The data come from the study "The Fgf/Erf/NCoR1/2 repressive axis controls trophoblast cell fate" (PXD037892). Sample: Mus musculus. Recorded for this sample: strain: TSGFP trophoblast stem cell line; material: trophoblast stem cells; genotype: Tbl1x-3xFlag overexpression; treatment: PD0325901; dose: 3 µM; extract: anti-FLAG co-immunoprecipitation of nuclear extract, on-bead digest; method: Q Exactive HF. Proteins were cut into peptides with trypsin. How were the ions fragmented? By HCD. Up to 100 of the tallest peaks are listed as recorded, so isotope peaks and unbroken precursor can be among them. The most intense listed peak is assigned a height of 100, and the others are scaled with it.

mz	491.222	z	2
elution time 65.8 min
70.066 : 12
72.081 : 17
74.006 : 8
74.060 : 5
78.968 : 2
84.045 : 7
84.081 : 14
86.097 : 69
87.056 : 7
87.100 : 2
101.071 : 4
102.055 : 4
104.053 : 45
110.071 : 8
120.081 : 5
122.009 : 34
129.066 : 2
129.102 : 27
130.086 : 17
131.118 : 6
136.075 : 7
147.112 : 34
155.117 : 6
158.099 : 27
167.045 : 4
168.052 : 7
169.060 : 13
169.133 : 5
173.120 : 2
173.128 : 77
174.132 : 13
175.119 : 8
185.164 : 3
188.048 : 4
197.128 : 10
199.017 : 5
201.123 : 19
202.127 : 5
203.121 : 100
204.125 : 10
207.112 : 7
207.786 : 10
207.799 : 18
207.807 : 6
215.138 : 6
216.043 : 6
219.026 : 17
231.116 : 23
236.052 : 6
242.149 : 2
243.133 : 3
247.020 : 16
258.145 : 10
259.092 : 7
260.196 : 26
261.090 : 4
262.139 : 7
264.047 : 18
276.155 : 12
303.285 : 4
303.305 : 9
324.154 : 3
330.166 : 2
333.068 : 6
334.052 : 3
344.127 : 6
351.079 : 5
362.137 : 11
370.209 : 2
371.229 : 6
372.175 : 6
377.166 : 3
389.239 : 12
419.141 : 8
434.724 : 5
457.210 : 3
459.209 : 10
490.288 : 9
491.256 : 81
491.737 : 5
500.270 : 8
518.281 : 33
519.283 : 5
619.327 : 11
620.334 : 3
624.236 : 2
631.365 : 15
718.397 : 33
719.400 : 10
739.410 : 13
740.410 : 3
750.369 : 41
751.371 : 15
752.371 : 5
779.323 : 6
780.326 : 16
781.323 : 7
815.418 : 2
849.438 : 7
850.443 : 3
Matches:
- C[Methylthio]NSLEEIK (confidence 99%)
Elemental formula: C39H68N10O15S2; Cleavages seen: 6 of 7; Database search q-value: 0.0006; From protein: Spectrin alpha chain, non-erythrocytic 1 (Sptan1, P16546); Residues: 2120-2127; Organism: Mus musculus; Neutral mass: 980.429 Da; Residues the ladder does not order: C1-N2
Assignments:
147.112,y1
260.196,y2
389.239,y3
518.281,y4
631.365,y5
718.397,y6
264.047,b2
351.079,b3
129.102,y1-H2O
130.086,y1-NH3
371.229,y3-H2O
500.270,y4-H2O
815.418,y7-NH3
247.020,b2-NH3
333.068,b3-H2O
334.052,b3-NH3
122.009,a1
236.052,a2
330.166,int(SLE)
372.175,int(LEE)
459.209,int(SLEE)
84.045,imm E-H2O
84.081,imm K-NH3
86.097,imm L/I
87.056,imm N
102.055,imm E
87.100,imm L/I iso1
519.283,y4 iso1
719.400,y6 iso1